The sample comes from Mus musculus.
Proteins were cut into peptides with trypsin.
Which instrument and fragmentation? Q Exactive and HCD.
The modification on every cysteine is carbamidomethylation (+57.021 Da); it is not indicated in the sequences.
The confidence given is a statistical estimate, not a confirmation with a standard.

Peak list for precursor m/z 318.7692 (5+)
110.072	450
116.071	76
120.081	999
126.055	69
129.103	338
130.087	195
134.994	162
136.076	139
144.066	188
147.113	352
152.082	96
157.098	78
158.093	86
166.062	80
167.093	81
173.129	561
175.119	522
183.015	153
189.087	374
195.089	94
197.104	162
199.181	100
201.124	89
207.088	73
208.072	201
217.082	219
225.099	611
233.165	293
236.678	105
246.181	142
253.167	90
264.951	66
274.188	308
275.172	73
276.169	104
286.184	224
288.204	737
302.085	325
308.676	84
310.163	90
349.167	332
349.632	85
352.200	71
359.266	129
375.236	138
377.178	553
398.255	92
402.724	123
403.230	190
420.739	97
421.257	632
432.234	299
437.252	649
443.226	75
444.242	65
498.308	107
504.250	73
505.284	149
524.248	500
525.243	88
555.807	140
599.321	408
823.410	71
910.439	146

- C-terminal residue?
  It is arginine (R).

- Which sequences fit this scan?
  ASHPSTAERHLDLR 0.99

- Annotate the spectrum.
  175.119 = y1 | 288.204 = y2 | 403.230 = y3 | 505.284 = y8(2+) | 555.807 = y9(2+) | 599.321 = y10(2+) | 432.234 = y11(3+) | 158.093 = y1-NH3 | 498.308 = y4-H2O | 110.072 = H immonium

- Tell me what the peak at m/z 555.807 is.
  You are looking at y9(2+) at m/z 555.807, which corresponds to the last 9 residues (TAERHLDLR), charge 2+.

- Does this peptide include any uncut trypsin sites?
  1 missed: after R9.

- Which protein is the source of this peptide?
  Mannosyl-oligosaccharide glucosidase (Mogs, Q80UM7), residues 585 to 598.